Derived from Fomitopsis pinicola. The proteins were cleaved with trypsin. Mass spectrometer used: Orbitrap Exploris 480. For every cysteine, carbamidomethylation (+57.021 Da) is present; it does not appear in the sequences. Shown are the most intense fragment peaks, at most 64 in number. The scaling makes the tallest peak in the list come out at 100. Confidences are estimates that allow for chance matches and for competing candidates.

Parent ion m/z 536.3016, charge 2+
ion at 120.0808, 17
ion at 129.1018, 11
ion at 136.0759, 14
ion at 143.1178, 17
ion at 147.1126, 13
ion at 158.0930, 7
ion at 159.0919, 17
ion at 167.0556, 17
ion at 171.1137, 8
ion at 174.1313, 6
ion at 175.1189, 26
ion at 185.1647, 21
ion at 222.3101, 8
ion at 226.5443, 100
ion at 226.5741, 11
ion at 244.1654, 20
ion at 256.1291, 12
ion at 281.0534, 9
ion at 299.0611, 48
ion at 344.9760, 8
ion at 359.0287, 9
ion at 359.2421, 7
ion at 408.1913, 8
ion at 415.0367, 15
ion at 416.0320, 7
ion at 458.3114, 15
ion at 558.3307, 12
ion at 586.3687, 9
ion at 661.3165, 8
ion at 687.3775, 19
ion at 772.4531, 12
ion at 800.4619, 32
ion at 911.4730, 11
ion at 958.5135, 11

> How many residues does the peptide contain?
A total of 9 residues.

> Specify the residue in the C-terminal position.
R = arginine.

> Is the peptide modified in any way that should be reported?
No modifications to list.

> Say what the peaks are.
- y1 +R, 175.12
- y3 +AL, 359.24
- y4 +V, 458.31
- y5 +Q, 586.37
- y6 +W, 772.45
- y8 +GE, 958.51
- b2 +LG, 171.11
- y1-NH3, 158.09
- a2, 143.12
- immonium W, 159.09

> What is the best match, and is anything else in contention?
LGEWQVALR
How sure: 99%

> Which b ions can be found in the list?
b2.